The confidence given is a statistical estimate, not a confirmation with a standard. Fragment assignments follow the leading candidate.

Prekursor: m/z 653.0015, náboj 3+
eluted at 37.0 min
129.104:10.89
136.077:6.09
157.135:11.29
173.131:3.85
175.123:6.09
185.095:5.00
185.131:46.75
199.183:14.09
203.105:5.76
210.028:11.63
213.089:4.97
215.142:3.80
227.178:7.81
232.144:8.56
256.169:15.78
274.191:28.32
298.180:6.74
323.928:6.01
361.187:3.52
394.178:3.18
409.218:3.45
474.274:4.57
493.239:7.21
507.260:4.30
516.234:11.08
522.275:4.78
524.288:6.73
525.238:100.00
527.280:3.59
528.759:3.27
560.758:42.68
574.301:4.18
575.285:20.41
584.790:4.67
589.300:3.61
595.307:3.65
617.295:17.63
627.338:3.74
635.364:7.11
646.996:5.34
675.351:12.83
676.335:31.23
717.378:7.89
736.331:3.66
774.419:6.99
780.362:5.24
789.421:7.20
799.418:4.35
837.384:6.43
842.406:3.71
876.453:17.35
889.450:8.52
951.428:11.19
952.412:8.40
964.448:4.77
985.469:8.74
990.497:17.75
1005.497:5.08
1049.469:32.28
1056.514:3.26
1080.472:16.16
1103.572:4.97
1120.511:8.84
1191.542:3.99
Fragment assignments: 175.123 -> y1 +R, 274.191 -> y2 +V, 575.285 -> y5 +GED, 676.335 -> y6 +T, 789.421 -> y7 +L, 876.453 -> y8 +S, 1005.497 -> y9 +E, 524.288 -> b5, 584.790 -> b11^2, 842.406 -> b16^2, 394.178 -> b4-NH3, 507.260 -> b5-NH3, 635.364 -> b6-NH3, 646.996 -> prec-H2O^3
Proposed sequence: KN(-17.03)GQLKDNAESLTGEDVR, probability 25%; or KNGQ(-17.03)LKDNAESLTGEDVR, probability 10%
Localization is not certain.

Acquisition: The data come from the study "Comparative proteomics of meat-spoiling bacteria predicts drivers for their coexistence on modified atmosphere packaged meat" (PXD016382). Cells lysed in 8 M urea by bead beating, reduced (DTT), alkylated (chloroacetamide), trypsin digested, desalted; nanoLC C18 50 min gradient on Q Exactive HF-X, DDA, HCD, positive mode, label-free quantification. Recorded for this sample: material: bacterial cells; medium: meat simulation medium; time: exponential growth phase. Enzymatic digestion was performed using trypsin. For these measurements the instrument was Q Exactive HF-X and fragmentation was done by HCD.